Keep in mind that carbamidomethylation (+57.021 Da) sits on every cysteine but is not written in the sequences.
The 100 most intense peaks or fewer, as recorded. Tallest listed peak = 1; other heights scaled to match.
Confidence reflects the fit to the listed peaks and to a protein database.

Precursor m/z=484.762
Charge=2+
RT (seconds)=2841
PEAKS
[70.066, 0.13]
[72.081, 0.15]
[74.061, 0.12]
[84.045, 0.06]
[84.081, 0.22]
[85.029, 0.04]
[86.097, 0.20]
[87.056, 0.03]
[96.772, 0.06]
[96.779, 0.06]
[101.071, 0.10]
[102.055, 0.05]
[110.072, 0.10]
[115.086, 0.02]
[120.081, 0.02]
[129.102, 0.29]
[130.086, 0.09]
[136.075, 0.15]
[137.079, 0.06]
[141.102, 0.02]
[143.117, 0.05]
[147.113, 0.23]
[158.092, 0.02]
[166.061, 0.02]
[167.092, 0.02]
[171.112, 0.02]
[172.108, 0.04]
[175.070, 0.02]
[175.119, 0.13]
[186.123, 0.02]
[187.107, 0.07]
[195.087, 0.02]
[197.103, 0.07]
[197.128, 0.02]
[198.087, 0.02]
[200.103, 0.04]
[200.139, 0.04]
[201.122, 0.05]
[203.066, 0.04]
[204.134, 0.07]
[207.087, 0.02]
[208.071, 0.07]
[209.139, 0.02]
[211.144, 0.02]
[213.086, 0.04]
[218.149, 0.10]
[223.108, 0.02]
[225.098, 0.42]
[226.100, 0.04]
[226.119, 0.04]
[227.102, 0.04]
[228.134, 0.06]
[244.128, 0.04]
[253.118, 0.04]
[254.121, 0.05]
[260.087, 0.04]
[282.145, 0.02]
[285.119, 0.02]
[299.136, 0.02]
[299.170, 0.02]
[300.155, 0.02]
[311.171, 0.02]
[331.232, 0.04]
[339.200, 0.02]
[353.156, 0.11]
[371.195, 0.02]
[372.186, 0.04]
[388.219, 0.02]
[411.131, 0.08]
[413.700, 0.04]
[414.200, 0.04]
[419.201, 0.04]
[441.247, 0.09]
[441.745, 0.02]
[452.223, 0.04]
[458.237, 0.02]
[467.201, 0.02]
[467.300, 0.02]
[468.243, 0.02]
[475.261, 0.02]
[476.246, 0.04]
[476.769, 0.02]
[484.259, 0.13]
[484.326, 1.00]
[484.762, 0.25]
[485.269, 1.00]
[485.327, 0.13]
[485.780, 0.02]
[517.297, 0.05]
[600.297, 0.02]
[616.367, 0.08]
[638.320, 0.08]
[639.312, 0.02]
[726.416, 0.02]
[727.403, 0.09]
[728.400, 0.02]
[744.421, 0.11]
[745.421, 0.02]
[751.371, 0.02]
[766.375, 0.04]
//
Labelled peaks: [(147.113, "y1 +K"), (218.149, "y2 +A"), (331.232, "y3 +L"), (517.297, "y5 +GE"), (616.367, "y6 +V"), (744.421, "y7 +Q"), (441.247, "y8 2+ +H"), (225.098, "b2 +SH"), (353.156, "b3 +Q"), (452.223, "b4 +V"), (751.371, "b7 +GEL"), (129.102, "y1-H2O"), (130.086, "y1-NH3"), (200.139, "y2-H2O"), (201.122, "y2-NH3"), (726.416, "y7-H2O"), (727.403, "y7-NH3"), (207.087, "b2-H2O"), (197.103, "a2"), (476.246, "parent-NH3 2+"), (484.762, "parent 2+"), (282.145, "GEL-H2O internal"), (300.155, "GEL internal"), (414.200, "QVGE internal"), (72.081, "Imm-V"), (84.045, "Imm-E-H2O"), (84.081, "Imm-K-NH3"), (86.097, "Imm-L/I"), (101.071, "Imm-Q"), (102.055, "Imm-E"), (110.072, "Imm-H"), (226.100, "b2 iso1"), (441.745, "y8 2+ iso1"), (728.400, "y7-NH3 iso1"), (745.421, "y7 iso1")]
First choice: SHQVGELAK
Est. probability: 0.99
Other candidates: -
Modifications: none | Monoisotopic mass: 967.5087 Da | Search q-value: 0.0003 | Precursor neutral mass: 967.509 Da | Cleavage: one end was not made by the enzyme | Order not shown by the fragments: G5-E6

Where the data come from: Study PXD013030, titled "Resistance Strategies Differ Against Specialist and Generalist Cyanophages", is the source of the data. Sample details: organism: Synechococcus; treatment: cyanophage infection. Protein digestion was performed with trypsin. Instrument and fragmentation method: Q Exactive, HCD.